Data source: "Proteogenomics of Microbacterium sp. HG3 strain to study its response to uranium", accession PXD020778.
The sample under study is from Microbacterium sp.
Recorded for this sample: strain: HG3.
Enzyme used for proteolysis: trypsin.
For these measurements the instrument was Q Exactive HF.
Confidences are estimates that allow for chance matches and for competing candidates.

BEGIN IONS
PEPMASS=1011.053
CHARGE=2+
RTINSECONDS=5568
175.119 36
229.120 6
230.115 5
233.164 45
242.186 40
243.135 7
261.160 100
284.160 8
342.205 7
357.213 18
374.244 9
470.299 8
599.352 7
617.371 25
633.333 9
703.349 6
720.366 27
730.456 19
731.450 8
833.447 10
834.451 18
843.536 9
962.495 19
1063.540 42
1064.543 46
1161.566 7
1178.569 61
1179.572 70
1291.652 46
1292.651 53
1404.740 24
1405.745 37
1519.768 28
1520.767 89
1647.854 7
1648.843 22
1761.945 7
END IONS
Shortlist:
* LFLKDLIDTEISGGGSTVR (confidence 99%)
PTMs: none
Bond coverage: 12 of 18
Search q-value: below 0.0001
Identified fragments: b2 261.160, y12 13C 1179.572, y12 1178.569, y13 13C 1292.651, y11 13C 1064.543, y13 1291.652, a2 233.164, y11 1063.540, internal-LK 242.186, y14 13C 1405.745, y1 175.119, y15 1519.768, y8 720.366, b5 617.371, y14 1404.740, b6 730.456, y10 962.495, internal-LKD 357.213, y9 833.447, b3 374.244, b7 843.536, y7 633.333, internal-LKDL 470.299, internal-DLI 342.205, y16 1647.854, b5-H2O 599.352, internal-EI 243.135, internal-DL 229.120